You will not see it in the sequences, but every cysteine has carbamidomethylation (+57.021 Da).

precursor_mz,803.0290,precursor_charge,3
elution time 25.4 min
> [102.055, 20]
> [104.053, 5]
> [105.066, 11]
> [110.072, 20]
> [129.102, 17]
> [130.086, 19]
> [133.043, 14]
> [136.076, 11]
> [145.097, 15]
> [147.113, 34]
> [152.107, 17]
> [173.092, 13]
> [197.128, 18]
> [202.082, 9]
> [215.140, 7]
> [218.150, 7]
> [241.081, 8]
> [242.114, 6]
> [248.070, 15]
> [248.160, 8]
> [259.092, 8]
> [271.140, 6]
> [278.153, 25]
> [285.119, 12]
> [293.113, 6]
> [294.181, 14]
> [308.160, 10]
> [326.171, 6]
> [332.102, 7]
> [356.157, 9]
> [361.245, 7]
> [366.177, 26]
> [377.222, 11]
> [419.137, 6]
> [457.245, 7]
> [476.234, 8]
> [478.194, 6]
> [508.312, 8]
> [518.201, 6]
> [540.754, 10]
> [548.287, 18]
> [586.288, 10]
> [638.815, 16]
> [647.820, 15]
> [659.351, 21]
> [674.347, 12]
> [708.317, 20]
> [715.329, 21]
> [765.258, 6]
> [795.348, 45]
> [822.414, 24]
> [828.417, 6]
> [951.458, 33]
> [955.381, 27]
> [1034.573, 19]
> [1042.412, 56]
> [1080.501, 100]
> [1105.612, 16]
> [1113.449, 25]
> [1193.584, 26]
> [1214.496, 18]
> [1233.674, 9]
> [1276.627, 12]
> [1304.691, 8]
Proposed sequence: DIHPK(cr)YEEITASCSCGNVMK
Assignment confidence: 99%
PTMs: crotonylation on K5
Molecular formula: C101H159N27O35S3
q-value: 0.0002
Taxon: Escherichia coli
Residues the ladder does not order: D1-H3, P4-K5, G16-N17
Peaks accounted for:
147.113  y1
278.153  y2
377.222  y3
548.287  y5
708.317  y6
795.348  y7
955.381  y8
478.194  y8^2
1042.412  y9
1113.449  y10
1214.496  y11
366.177  b3
659.351  b5
822.414  b6
951.458  b7
476.234  b7^2
1080.501  b8
540.754  b8^2
1193.584  b9
647.820  b10^2
129.102  y1-18
130.086  y1-17
1276.627  b10-18
638.815  b10-18^2
145.097  internal-TA-28
173.092  internal-TA
197.128  internal-IT-18
215.140  internal-IT
241.081  internal-EE-18
248.070  internal-SC
259.092  internal-EE
271.140  internal-GNV
293.113  internal-YE
294.181  internal-PK(cr)
332.102  internal-CGN
419.137  internal-SCGN
457.245  internal-PK(cr)Y
586.288  internal-PK(cr)YE
715.329  internal-PK(cr)YEE
828.417  internal-PK(cr)YEEI
102.055  immonium E
104.053  immonium M
110.072  immonium H
133.043  immonium C(cam)
136.076  immonium Y

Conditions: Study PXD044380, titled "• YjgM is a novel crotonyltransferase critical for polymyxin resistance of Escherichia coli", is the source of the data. organism=Escherichia coli. Digestion enzyme: trypsin. Fragmentation was carried out by HCD, with Q Exactive as the instrument.